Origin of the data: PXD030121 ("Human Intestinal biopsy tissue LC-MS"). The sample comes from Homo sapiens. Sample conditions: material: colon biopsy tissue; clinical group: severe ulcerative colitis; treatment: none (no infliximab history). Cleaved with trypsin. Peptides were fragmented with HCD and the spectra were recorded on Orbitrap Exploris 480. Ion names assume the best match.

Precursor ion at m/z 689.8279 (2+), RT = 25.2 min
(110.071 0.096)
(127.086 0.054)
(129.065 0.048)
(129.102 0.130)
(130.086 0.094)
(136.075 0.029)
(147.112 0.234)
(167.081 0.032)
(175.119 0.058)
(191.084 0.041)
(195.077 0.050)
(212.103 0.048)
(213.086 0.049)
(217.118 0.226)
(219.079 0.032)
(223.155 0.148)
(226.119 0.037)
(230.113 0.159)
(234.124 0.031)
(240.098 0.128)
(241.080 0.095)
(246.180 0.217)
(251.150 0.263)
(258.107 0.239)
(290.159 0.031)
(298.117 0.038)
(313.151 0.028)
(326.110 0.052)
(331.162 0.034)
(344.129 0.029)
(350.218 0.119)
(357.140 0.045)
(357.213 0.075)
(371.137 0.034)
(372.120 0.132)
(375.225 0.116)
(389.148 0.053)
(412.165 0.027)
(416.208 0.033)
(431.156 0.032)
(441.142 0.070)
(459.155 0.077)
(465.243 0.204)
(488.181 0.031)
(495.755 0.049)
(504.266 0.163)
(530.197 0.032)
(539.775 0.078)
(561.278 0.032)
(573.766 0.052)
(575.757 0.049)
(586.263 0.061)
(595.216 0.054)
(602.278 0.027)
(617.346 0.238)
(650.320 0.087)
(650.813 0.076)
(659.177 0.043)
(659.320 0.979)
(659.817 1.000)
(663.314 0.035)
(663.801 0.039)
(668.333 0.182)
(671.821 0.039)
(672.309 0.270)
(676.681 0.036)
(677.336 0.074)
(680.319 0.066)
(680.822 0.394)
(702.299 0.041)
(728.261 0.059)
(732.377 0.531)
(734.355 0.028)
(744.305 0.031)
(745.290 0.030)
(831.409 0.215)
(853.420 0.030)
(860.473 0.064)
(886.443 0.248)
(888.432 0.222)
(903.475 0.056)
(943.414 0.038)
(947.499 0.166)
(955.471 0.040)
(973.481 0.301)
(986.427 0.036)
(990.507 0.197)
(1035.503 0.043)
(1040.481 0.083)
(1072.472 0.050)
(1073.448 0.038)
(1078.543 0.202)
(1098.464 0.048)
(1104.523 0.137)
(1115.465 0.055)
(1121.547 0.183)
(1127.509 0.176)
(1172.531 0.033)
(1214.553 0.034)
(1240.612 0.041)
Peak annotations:
m/z 147.11: y1 +K
m/z 246.18: y2 +V
m/z 375.23: y3 +E
m/z 504.27: y4 +E
m/z 617.35: y5 +L
m/z 732.38: y6 +D
m/z 903.48: y7 +K[Carbamyl]
m/z 990.51: y8 +S
m/z 495.76: y8^2
m/z 1121.55: y9 +M
m/z 561.28: y9^2
m/z 258.11: b2 +QE
m/z 389.15: b3 +M
m/z 129.10: y1-H2O
m/z 130.09: y1-NH3
m/z 357.21: y3-H2O
m/z 886.44: y7-NH3
m/z 973.48: y8-NH3
m/z 1104.52: y9-NH3
m/z 240.10: b2-H2O
m/z 241.08: b2-NH3
m/z 371.14: b3-H2O
m/z 372.12: b3-NH3
m/z 459.16: b4-NH3
m/z 986.43: b8-H2O
m/z 1115.47: b9-H2O
m/z 230.11: a2
m/z 680.82: p-H2O^2
Proposed sequence: QEMSK[Carbamyl]DLEEVK
Estimated probability: 90%
Modifications: carbamylation on K5
Formula: C56H95N15O23S
Calculated monoisotopic mass: 1377.6446 Da
Intensity explained: 39%
Organism: Homo sapiens
Stretches of unproven order: Q1-E2